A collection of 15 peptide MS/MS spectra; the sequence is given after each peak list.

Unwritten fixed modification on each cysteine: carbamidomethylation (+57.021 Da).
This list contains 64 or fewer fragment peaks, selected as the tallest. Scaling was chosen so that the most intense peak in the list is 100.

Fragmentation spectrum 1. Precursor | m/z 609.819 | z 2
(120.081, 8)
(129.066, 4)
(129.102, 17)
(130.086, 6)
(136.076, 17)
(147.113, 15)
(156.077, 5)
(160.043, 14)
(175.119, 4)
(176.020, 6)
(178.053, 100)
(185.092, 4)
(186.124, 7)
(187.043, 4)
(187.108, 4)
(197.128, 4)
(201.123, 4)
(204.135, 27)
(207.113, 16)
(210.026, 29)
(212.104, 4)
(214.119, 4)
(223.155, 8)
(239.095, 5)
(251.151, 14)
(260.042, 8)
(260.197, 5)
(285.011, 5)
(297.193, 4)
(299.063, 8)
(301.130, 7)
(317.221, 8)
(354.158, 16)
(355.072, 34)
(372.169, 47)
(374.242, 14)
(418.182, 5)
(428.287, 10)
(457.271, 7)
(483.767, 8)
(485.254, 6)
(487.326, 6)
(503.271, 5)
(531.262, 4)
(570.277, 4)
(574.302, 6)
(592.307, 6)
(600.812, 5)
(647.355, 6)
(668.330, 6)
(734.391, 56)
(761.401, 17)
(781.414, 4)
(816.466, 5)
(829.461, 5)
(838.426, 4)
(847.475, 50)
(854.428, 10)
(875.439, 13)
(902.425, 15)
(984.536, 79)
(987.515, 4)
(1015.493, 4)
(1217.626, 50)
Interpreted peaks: y1 = 147.11, y2 = 204.14, y3 = 317.22, y4 = 374.24, y5 = 487.33, y6 = 647.36, y7 = 734.39, y8 = 847.48, y9 = 984.54, y10++ = 574.30, b3 = 372.17, b4 = 485.25, b8 = 902.43, y1-H2O = 129.10, y1-NH3 = 130.09, y2-H2O = 186.12, y2-NH3 = 187.11, y8-H2O = 829.46, y9-H2O++ = 483.77, b3-H2O = 354.16, a2 = 207.11, prec-H2O++ = 600.81, LS internal = 201.12, HL-CO internal = 223.16, HL internal = 251.15, YH internal = 301.13, immonium Y = 136.08
Peptide matches:
1. AYHLSCLGLGK (99%)
Matched intensity: 53%; Bond coverage: 10 of 10; Species: Mus musculus; Order not fixed by the main ion series: none

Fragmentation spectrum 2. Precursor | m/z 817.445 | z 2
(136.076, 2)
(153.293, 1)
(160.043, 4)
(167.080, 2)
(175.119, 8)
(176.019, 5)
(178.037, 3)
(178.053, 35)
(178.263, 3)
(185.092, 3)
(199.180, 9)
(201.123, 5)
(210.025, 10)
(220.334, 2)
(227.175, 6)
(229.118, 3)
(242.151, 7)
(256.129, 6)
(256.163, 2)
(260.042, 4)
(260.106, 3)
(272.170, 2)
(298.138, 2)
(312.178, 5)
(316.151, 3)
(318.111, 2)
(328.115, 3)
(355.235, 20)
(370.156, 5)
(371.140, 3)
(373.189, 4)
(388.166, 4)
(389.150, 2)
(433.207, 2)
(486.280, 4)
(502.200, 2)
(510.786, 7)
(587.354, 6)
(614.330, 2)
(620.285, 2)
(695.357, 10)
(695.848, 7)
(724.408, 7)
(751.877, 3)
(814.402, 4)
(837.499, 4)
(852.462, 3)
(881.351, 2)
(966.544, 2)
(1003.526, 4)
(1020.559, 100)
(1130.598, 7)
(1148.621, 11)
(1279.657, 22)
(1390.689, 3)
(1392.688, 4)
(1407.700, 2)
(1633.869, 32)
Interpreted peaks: y1 = 175.12, y5 = 587.35, y6 = 724.41, y7 = 852.46, y9 = 1020.56, y9++ = 510.79, y10 = 1148.62, y11 = 1279.66, y12 = 1407.70, b2 = 227.18, b3 = 355.24, b4 = 486.28, b5 = 614.33, y9-NH3 = 1003.53, y10-H2O = 1130.60, y12-NH3 = 1390.69, y12-H2O++ = 695.36, y12-NH3++ = 695.85, a2 = 199.18, LQ internal = 242.15, QM internal = 260.11, LQM internal = 373.19, QMQ internal = 388.17
Peptide matches:
1. LLQMQPAQHGEIIR (99%)
Matched intensity: 59%; Bond coverage: 8 of 13; Species: Mus musculus; Order not fixed by the main ion series: P6-A7, G10-I13

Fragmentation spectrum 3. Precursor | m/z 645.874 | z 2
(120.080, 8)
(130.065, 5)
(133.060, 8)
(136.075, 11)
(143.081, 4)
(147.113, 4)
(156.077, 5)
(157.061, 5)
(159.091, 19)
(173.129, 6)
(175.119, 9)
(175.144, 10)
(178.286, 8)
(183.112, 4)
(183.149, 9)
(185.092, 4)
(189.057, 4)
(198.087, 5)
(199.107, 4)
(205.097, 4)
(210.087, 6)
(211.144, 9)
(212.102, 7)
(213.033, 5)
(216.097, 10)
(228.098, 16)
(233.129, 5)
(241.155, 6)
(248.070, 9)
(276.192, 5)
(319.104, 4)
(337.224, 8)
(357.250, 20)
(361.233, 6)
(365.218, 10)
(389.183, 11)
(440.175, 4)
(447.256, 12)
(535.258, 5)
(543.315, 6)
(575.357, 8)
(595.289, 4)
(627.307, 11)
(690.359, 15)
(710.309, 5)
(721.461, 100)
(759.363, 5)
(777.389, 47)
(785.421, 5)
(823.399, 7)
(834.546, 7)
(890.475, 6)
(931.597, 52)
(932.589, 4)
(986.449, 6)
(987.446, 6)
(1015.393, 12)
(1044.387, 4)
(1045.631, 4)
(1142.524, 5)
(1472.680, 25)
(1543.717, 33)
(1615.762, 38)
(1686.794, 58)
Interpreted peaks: y1 = 147.11, y3 = 357.25, y7 = 721.46, y7++ = 361.23, y8 = 834.55, y9 = 931.60, b3-H2O = 228.10, b5-NH3 = 440.18, PLPG internal = 365.22, PLPGPL internal = 575.36
Peptide matches:
1. GSTNPLPGPLPLK (99%)
Matched intensity: 30%; Bond coverage: 5 of 12; Species: Mus musculus; Order not fixed by the main ion series: G1-N4, P7-L10, P11-L12

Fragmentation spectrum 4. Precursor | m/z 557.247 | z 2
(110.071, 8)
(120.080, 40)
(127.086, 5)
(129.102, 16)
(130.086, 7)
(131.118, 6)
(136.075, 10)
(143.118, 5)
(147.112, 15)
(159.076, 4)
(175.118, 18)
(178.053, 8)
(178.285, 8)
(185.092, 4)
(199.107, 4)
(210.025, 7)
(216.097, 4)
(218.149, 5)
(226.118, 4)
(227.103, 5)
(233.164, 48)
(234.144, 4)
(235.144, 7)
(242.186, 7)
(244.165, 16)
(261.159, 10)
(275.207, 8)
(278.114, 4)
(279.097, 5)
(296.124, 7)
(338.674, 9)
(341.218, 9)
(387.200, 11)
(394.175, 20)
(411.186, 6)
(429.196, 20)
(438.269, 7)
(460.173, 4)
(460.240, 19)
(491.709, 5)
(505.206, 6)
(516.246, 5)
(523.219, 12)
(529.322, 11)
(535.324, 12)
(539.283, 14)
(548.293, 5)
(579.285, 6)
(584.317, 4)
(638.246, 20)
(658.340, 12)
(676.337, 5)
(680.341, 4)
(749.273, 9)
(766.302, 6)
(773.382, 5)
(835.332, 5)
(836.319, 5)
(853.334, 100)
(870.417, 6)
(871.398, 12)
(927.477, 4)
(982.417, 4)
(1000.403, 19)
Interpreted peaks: y1 = 147.11, y2 = 234.14, y3 = 394.18, y4 = 523.22, y5 = 638.25, y6 = 766.30, y7 = 853.33, y8 = 1000.40, b2 = 261.16, y1-H2O = 129.10, y1-NH3 = 130.09, y4-H2O = 505.21, y6-NH3 = 749.27, y7-H2O = 835.33, a2 = 233.16, SQ internal = 216.10, immonium F = 120.08
Peptide matches:
1. LFSQDECSK (99%)
Matched intensity: 49%; Bond coverage: 8 of 8; Species: Mus musculus; Order not fixed by the main ion series: none

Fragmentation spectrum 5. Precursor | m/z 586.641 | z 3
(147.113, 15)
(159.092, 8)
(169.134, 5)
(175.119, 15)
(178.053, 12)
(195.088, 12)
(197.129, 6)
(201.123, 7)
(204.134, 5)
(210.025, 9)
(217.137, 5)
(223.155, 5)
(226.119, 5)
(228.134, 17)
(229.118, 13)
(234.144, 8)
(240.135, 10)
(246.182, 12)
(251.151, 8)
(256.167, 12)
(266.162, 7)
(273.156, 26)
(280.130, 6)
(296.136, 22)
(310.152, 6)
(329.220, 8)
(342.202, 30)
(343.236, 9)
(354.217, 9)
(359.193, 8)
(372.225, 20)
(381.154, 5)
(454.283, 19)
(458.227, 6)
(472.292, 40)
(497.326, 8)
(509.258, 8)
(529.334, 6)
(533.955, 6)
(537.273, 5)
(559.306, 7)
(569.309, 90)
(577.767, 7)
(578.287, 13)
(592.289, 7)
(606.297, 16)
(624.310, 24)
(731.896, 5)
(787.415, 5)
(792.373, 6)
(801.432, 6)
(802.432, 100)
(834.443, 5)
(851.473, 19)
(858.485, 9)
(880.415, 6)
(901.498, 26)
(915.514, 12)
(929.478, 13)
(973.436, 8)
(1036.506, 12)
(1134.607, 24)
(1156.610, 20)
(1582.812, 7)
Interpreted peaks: y1 = 147.11, y2 = 246.18, y3 = 343.24, y7 = 851.47, y9 = 1134.61, y12++ = 731.90, y13+++ = 533.96, b3 = 296.14, b6 = 624.31, y7-NH3 = 834.44, y13-NH3 = 1582.81, b6-H2O = 606.30, immonium W = 159.09
Peptide matches:
1. SAHLTNPWNEHKPVK (90%)
Matched intensity: 19%; Bond coverage: 7 of 14; Species: Mus musculus; Order not fixed by the main ion series: S1-A2, L4-N6, P7-W8, N9-K12

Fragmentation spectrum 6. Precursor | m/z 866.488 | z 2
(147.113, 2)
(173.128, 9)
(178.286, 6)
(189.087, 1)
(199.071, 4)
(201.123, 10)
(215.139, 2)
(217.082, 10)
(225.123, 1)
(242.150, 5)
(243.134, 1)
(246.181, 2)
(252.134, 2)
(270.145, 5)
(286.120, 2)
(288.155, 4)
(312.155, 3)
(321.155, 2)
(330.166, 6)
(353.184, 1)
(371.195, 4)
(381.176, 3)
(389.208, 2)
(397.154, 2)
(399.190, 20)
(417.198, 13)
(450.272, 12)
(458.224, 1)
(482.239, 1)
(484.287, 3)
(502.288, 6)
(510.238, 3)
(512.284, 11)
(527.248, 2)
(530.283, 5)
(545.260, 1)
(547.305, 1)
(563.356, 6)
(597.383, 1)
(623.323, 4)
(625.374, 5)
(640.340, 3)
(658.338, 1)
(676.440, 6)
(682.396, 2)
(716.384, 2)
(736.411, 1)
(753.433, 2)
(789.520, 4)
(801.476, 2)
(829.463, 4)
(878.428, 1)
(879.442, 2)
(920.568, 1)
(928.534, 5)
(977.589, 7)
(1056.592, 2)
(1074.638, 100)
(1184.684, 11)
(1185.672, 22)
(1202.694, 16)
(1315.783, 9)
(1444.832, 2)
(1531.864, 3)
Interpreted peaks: y1 = 147.11, y2 = 246.18, y4 = 450.27, y5 = 563.36, y6 = 676.44, y7 = 789.52, y8 = 920.57, y9 = 977.59, y10 = 1074.64, y11 = 1202.69, y12 = 1315.78, y13 = 1444.83, y14 = 1531.86, b2 = 201.12, b3 = 288.16, b4 = 417.20, b5 = 530.28, b6 = 658.34, y11-NH3 = 1185.67, b3-H2O = 270.15, b4-H2O = 399.19, a2 = 173.13, a5 = 502.29, SE-CO internal = 189.09, SE-H2O internal = 199.07, EI-CO internal = 215.14, SE internal = 217.08, EI-H2O internal = 225.12, IQ internal = 242.15, EI internal = 243.13, PGM internal = 286.12, LSE-H2O internal = 312.16, LSE internal = 330.17, EIQ-H2O internal = 353.18, EIQ internal = 371.20, SEIQ internal = 458.22, PGMLLI internal = 625.37
Peptide matches:
1. SLSEIQPGMLLIGFVK (99%)
Matched intensity: 79%; Bond coverage: 13 of 15; Species: Mus musculus; Order not fixed by the main ion series: S1-L2, G13-F14

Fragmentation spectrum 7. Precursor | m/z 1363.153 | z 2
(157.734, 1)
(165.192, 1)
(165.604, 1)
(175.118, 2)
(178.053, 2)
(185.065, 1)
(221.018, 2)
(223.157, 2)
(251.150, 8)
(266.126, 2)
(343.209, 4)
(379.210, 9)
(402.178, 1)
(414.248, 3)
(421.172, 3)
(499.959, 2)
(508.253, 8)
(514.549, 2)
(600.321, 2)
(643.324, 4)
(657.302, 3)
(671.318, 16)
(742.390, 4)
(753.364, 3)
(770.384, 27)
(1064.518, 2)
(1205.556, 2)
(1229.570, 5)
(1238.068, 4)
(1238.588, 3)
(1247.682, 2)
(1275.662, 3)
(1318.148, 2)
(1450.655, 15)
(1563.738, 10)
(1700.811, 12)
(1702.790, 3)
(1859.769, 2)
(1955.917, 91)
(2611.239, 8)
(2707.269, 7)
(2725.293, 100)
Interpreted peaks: y1 = 175.12, y3 = 343.21, y4 = 414.25, y5 = 600.32, y10 = 1205.56, y13 = 1450.66, y14 = 1563.74, y15 = 1700.81, y18 = 1955.92, y22++ = 1238.07, b2 = 251.15, b3 = 379.21, b4 = 508.25, b5 = 671.32, b6 = 770.38, b11 = 1275.66, y22-NH3++ = 1229.57, b6-NH3 = 753.36, a2 = 223.16, a5 = 643.32, a6 = 742.39, prec = 2725.29, HQ internal = 266.13, QEY internal = 421.17
Peptide matches:
1. LHQEYVPSAHLSGTCTCLAWAPAR (99%)
Matched intensity: 88%; Bond coverage: 13 of 23; Species: Mus musculus; Order not fixed by the main ion series: L1-H2, P7-A9, S12-T14, C15-A19, P22-A23

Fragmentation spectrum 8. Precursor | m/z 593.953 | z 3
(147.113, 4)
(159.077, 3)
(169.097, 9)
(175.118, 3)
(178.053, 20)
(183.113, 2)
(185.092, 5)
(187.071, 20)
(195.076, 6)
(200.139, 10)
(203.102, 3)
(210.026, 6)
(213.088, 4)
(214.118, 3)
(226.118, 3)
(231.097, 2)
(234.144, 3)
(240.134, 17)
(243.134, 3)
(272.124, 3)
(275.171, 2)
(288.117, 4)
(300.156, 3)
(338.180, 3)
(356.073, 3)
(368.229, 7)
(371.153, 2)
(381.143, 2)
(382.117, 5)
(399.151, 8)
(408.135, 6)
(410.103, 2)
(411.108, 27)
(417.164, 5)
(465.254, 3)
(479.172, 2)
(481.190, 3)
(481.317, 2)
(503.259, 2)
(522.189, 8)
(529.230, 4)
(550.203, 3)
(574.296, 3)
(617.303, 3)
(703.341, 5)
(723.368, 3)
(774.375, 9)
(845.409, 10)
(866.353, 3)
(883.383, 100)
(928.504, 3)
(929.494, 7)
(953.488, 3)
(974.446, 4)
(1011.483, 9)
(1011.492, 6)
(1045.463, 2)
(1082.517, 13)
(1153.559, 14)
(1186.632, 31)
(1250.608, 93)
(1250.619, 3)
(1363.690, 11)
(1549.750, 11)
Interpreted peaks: y1 = 175.12, y4 = 529.23, y7 = 883.38, y8 = 1011.48, y9 = 1082.52, y10 = 1153.56, y11 = 1250.61, y12 = 1363.69, y14 = 1549.75, b2 = 231.10, b3 = 288.12, b4 = 417.16, b14++ = 723.37, y7-NH3 = 866.35, b2-H2O = 213.09, b4-H2O = 399.15, b12-H2O++ = 617.30, a2 = 203.10, TG internal = 159.08, PA internal = 169.10, GE internal = 187.07, AK internal = 200.14, PQ internal = 226.12, PAA internal = 240.13, EL internal = 243.13, GEL internal = 300.16, PAAK internal = 368.23
Peptide matches:
1. ETGELPAAKPQEHGCR (99%)
Matched intensity: 63%; Bond coverage: 11 of 15; Species: Mus musculus; Order not fixed by the main ion series: E1-T2, P10-E12, H13-G14

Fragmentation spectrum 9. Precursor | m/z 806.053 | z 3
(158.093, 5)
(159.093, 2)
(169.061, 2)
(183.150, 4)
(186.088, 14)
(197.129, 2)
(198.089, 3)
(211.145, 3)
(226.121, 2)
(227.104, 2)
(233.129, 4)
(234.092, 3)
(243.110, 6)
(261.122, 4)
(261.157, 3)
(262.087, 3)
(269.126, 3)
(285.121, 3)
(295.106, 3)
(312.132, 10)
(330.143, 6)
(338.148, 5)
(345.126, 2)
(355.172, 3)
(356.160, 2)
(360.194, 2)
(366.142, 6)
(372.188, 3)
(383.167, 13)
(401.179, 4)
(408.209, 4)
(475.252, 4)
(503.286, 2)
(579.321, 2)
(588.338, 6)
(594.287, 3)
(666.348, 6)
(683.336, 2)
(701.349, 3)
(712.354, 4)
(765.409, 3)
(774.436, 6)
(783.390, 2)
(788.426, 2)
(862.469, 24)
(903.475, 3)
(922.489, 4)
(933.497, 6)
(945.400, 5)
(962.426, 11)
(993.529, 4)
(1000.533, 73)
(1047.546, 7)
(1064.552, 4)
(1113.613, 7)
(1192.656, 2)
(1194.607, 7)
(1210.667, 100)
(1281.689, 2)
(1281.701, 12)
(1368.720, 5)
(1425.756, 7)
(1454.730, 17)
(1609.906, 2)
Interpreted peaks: y2 = 261.16, y4 = 503.29, y5 = 666.35, y6 = 765.41, y7 = 862.47, y8 = 933.50, y9 = 1047.55, y10 = 1194.61, y12 = 1454.73, b2 = 262.09, b8 = 962.43, y3-H2O = 372.19, b3-H2O = 345.13, b8-NH3 = 945.40, a2 = 234.09, VPY internal = 360.19
Peptide matches:
1. CTTEENKVPYFNAPVYLENK (99%)
Matched intensity: 22%; Bond coverage: 10 of 19; Species: Mus musculus; Order not fixed by the main ion series: C1-T2, T3-V8, P9-Y10, L17-E18, N19-K20

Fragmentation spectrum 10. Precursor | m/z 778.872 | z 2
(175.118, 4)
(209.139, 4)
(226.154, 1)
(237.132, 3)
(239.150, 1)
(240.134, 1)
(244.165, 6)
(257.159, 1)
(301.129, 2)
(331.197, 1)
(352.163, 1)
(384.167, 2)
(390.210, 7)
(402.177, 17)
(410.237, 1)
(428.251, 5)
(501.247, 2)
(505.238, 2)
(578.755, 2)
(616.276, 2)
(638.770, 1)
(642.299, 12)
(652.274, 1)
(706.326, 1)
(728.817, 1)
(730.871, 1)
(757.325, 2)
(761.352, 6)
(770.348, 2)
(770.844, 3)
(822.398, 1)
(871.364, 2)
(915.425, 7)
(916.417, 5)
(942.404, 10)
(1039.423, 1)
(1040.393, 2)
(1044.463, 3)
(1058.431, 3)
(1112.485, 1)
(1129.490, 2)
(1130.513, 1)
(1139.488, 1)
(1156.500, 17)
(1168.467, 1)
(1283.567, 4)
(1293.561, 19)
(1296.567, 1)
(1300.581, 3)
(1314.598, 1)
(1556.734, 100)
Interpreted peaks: y2 = 244.17, y3 = 331.20, y4 = 428.25, y8 = 915.43, y9 = 1044.46, y11 = 1300.58, b2 = 257.16, b9 = 1129.49, y2-H2O = 226.15, y4-H2O = 410.24, b2-H2O = 239.15, b2-NH3 = 240.13, prec = 1556.73
Peptide matches:
1. KQQQEPTCEPSPK (90%)
Matched intensity: 47%; Bond coverage: 6 of 12; Species: Mus musculus; Order not fixed by the main ion series: K1-Q2, P6-E9, P12-K13

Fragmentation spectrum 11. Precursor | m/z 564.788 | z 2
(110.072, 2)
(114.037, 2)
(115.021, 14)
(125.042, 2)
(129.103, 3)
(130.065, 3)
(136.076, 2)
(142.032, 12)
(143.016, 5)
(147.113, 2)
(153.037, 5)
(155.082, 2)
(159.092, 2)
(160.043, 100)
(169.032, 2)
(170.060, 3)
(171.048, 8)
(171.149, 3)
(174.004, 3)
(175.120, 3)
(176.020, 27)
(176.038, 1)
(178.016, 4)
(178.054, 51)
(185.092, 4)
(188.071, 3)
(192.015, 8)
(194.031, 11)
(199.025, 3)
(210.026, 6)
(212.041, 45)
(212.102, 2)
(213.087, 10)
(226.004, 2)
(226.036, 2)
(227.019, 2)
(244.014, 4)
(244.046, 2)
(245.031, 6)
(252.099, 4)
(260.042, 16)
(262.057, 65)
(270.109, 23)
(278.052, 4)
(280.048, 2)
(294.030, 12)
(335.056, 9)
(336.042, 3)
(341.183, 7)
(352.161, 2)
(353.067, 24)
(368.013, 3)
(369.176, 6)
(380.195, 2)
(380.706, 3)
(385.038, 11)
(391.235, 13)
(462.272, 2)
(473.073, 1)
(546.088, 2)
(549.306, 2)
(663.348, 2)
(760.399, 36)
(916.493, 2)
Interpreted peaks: y1 = 147.11, y3 = 391.24, y4 = 462.27, y5 = 549.31, y6 = 663.35, y7 = 760.40, y7++ = 380.71, y9 = 916.49, b2 = 213.09, b3 = 270.11, b4 = 369.18, y1-H2O = 129.10, b3-H2O = 252.10, a2 = 185.09, a4 = 341.18
Peptide matches:
1. DPGVPNSAPFK (99%)
Matched intensity: 19%; Bond coverage: 8 of 10; Species: Mus musculus; Order not fixed by the main ion series: D1-P2, P9-F10

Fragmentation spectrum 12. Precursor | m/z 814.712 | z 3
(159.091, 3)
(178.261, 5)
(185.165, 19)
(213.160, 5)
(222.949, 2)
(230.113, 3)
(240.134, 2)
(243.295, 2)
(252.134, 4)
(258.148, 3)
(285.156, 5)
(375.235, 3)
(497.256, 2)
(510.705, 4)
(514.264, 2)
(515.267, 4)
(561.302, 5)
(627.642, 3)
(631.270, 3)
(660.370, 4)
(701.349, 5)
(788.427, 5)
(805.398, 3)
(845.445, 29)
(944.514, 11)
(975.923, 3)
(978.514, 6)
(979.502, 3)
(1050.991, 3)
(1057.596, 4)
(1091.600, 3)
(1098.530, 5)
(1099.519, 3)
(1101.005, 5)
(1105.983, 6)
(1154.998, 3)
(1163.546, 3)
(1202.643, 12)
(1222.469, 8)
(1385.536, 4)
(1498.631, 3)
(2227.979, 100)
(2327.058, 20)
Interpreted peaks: y3 = 375.24, y5 = 561.30, y6 = 660.37, y7 = 788.43, y8 = 845.45, y9 = 944.51, y10 = 1057.60, b7 = 631.27, b13 = 1222.47, b14 = 1385.54, b15 = 1498.63, y11-H2O = 1202.64, AAS internal = 230.11, VGQ internal = 285.16
Peptide matches:
1. QSSGDGVSCAASDYLVGQVADSLR (90%)
Matched intensity: 30%; Bond coverage: 9 of 23; Order not fixed by the main ion series: Q1-V7, S8-D13, A20-D21, S22-R24

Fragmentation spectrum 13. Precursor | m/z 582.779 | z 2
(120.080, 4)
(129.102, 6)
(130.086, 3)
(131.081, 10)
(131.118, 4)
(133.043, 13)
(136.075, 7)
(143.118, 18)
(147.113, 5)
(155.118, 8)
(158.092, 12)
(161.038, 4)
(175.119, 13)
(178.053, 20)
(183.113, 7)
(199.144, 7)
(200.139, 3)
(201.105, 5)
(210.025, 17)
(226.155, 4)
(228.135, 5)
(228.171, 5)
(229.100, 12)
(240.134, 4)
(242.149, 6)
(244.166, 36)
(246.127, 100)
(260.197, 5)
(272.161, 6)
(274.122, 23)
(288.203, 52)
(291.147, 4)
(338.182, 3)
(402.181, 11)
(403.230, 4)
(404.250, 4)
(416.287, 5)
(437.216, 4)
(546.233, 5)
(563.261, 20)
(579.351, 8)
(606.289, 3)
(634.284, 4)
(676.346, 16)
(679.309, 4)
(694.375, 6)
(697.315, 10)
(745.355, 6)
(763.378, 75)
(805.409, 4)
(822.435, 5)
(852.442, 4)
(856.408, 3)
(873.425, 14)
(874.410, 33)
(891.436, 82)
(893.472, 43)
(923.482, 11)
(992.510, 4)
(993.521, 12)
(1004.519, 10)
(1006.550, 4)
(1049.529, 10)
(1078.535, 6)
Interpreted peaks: y1 = 175.12, y2 = 288.20, y3 = 403.23, y4 = 563.26, y5 = 676.35, y6 = 763.38, y7 = 891.44, y8 = 1004.52, b2 = 274.12, b3 = 402.18, y1-NH3 = 158.09, y4-NH3 = 546.23, y7-H2O = 873.43, y7-NH3 = 874.41, y7-H2O++ = 437.22, a1 = 133.04, a2 = 246.13, LQ internal = 242.15
Peptide matches:
1. CLQSLCDLR (99%)
Matched intensity: 57%; Bond coverage: 8 of 8; Species: Mus musculus; Order not fixed by the main ion series: none

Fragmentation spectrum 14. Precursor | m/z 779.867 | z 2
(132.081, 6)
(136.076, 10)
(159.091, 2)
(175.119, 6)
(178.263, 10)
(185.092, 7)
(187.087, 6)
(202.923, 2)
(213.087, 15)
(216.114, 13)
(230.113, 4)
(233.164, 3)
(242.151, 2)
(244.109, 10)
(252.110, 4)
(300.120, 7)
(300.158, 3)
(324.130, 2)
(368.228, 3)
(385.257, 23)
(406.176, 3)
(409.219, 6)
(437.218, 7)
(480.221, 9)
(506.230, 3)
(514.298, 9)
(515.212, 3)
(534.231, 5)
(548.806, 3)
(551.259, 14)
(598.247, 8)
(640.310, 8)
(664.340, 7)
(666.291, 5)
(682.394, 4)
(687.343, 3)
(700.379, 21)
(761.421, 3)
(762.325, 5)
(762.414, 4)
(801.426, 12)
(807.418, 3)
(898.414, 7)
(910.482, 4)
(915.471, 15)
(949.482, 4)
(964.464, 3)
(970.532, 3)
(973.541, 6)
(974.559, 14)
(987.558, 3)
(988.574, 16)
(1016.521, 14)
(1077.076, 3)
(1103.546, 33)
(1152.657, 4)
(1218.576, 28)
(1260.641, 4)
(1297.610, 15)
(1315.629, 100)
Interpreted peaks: y1 = 175.12, y3 = 385.26, y4 = 514.30, y5 = 700.38, y6 = 801.43, y7 = 915.47, y8 = 1016.52, y9 = 1103.55, y10 = 1218.58, y11 = 1315.63, b2 = 244.11, y3-NH3 = 368.23, y11-H2O = 1297.61, a2 = 216.11, PD-CO internal = 185.09, PD internal = 213.09, PDS internal = 300.12, PDSTN internal = 515.21, immonium W = 159.09
Peptide matches:
1. GWPDSTNTWEPLR (99%)
Matched intensity: 60%; Bond coverage: 10 of 12; Species: Mus musculus; Order not fixed by the main ion series: G1-W2, P11-L12

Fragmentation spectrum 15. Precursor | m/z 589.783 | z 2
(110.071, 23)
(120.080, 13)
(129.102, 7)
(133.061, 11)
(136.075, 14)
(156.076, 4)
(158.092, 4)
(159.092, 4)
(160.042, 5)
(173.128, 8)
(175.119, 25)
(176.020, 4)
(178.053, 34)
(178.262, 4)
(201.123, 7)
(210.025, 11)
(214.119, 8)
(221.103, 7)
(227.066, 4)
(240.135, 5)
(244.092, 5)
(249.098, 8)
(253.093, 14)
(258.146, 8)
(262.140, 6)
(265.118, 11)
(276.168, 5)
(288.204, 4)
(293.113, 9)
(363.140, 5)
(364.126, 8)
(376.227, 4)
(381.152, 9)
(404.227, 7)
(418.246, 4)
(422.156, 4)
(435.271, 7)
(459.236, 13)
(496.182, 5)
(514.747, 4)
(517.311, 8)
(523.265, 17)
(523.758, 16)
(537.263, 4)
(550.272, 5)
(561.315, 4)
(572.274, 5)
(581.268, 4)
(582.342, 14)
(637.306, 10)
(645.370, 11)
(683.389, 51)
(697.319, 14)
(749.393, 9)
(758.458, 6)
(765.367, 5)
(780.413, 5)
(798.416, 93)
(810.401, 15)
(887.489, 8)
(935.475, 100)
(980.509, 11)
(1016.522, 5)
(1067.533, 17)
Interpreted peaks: y1 = 175.12, y2 = 288.20, y3 = 435.27, y4 = 582.34, y5 = 683.39, y6 = 798.42, y7 = 935.48, b2 = 244.09, b3 = 381.15, b4 = 496.18, y1-NH3 = 158.09, y3-NH3 = 418.25, y6-H2O = 780.41, y7-H2O++ = 459.24, y8-H2O++ = 523.27, y8-NH3++ = 523.76, b2-NH3 = 227.07, b3-H2O = 363.14, b3-NH3 = 364.13, prec-NH3++ = 581.27, HD internal = 253.09, immonium H = 110.07, immonium F = 120.08
Peptide matches:
1. DQHDTFFLR (99%)
Matched intensity: 57%; Bond coverage: 7 of 8; Species: Mus musculus; Order not fixed by the main ion series: D1-Q2

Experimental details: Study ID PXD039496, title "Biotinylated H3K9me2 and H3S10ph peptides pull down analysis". Species sampled: Mus musculus. Mouse spermatogonial stem cells were differentiated in vitro for 48 h by co-culture with testicular somatic cells, and lysates were used for pull-down with biotinylated histone H3 peptides. Unmodified H3, H3K9me2 and H3S10ph peptide baits (three replicates each) were compared to identify modification-specific binding proteins. Proteolysis: trypsin. Source instrument: Orbitrap Fusion Lumos. Note that fragments of known charge are reported as if singly charged.